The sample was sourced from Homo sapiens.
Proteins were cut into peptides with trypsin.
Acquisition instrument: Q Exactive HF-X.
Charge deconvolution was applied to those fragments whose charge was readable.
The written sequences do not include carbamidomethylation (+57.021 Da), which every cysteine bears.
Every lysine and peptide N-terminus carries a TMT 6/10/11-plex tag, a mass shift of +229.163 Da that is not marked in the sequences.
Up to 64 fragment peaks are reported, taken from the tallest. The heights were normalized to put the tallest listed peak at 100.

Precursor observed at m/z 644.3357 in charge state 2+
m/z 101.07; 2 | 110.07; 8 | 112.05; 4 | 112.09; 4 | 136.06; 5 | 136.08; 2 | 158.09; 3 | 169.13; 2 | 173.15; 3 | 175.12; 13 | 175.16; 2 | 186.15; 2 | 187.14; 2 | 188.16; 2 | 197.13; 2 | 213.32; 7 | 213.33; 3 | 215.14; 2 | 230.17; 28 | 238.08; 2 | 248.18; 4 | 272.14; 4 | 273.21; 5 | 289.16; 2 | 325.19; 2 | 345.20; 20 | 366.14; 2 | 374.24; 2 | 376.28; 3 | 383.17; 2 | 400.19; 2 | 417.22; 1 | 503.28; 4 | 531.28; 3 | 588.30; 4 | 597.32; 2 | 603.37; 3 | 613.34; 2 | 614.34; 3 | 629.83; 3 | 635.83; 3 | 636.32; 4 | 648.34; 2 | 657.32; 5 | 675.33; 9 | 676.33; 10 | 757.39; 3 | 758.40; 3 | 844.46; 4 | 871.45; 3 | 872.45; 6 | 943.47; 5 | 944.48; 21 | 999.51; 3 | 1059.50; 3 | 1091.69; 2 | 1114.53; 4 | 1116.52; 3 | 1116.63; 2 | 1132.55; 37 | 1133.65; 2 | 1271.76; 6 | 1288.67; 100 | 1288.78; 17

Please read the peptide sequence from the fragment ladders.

Neutral precursor mass: 1286.657 Da, from m/z 644.3357 at charge 2+.

y ions read from the C-terminal end; the starting point is water plus a proton (19.018):
y1 175.12: +156.10 = R
y2 289.16: +114.04 = N
y3 417.22: +128.06 = Q
y5 613.34: +196.12 = a gap that may be P + V (this step gives no order)
y7 757.39: +144.05 = a gap that may be G + S (this step gives no order)
y8 943.47: +186.08 = W
How far from the last y ion to MH+? 344.19 = D with the terminal +229.16

b series, N-terminal end first, starting from the mass of a proton (1.007):
b1 345.20: +344.19 = D with the terminal +229.16
b2 531.28: +186.08 = W
b3 588.30: +57.02 = G
b4 675.33: +87.03 = S
b6 871.45: +196.12 = a gap that may be P + V (this step gives no order)
b7 999.51: +128.06 = Q
Delta mass, final b ion to full peptide (MH+ minus water): 270.14 = a gap that may be N + R (this step gives no order)

So far the sequence reads DWGS[196.12 Da]QNR, with masses in place of the unread parts.

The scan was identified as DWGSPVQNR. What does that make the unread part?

- PV: calculated 196.121, observed 196.12
Total: 1286.657 Da calculated, 1286.657 Da from the precursor.

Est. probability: 99%
Matched peaks:
175.12  y1
289.16  y2
417.22  y3
613.34  y5
757.39  y7
943.47  y8
345.20  b1
531.28  b2
588.30  b3
675.33  b4
871.45  b6
999.51  b7
158.09  y1-NH3
272.14  y2-NH3
400.19  y3-NH3
657.32  b4-H2O
503.28  a2
325.19  internal PVQ
101.07  immonium Q
112.09  immonium R-NH3
230.17  tag ion